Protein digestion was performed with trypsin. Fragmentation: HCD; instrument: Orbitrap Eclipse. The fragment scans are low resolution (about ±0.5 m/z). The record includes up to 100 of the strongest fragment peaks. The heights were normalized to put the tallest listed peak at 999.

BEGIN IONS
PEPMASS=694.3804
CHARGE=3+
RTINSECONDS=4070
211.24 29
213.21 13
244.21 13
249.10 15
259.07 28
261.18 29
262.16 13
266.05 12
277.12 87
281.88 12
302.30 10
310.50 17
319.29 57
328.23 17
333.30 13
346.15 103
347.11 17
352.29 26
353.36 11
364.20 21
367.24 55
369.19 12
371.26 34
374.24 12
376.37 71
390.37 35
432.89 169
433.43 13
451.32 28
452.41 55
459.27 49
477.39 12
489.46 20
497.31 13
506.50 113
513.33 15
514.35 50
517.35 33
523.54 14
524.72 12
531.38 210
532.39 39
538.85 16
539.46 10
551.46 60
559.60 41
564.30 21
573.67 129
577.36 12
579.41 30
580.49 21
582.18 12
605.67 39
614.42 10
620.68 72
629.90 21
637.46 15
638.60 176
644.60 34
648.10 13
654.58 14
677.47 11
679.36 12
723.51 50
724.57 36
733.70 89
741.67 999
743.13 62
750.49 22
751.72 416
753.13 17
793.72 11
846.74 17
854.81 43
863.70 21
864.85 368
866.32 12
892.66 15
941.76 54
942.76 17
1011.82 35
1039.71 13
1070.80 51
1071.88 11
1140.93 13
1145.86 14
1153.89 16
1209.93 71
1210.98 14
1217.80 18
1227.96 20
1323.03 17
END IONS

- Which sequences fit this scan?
  [TMTpro]-FVSILM[Oxidation]ESIPLPDRGS [99%]

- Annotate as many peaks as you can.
  y3 = 319.29, b5++ = 432.89, b1 = 452.41, b6++ = 506.50, y5 = 531.38, y5 M+1 = 532.39, b2 = 551.46, b8-H2O++ = 605.67, b3-H2O = 620.68, b3 = 638.60, y6 = 644.60, b4-H2O = 733.70, y7 = 741.67, b4 = 751.72, y8 = 854.81, b5 = 864.85, y9 = 941.76, y9 M+1 = 942.76, b6 = 1011.82, y10 = 1070.80, y10 M+1 = 1071.88, b8-H2O = 1209.93, b8-H2O M+1 = 1210.98, b8 = 1227.96